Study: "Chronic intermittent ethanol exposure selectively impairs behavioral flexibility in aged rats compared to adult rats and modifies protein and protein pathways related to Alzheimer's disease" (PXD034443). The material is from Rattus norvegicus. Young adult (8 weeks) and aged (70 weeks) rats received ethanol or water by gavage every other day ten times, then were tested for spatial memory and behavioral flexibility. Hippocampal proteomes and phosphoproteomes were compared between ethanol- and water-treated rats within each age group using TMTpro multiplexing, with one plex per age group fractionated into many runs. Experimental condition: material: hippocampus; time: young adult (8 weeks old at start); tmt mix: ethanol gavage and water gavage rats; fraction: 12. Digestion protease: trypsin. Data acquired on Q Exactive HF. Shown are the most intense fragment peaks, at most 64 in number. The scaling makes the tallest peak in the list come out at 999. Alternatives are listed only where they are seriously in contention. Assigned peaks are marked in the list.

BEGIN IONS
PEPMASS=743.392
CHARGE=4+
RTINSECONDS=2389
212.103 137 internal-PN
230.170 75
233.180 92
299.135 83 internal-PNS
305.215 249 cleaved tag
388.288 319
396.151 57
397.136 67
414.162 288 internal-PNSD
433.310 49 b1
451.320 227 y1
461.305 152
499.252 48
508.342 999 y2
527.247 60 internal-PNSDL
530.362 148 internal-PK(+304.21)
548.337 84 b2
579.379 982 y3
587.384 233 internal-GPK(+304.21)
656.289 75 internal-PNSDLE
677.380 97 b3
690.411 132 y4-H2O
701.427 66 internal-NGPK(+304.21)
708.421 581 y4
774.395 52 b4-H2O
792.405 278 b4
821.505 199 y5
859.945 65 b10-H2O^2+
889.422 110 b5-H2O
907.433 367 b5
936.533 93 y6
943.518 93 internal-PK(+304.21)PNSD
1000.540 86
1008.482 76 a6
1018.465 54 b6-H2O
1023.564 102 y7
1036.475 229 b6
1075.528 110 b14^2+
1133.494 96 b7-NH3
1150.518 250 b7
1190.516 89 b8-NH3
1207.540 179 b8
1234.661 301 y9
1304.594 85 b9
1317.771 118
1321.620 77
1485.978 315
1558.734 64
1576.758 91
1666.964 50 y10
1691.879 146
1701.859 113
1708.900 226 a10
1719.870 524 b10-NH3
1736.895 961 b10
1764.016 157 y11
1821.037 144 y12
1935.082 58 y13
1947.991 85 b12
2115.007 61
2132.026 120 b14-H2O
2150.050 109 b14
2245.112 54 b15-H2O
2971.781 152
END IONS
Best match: (+304.21)-KDEDDENGPK(+304.21)PNSDLEAGK(+304.21), probability 70% / K(+304.21)DEDDENGPK(+304.21)PNSDLEAGK(+304.21), probability 25%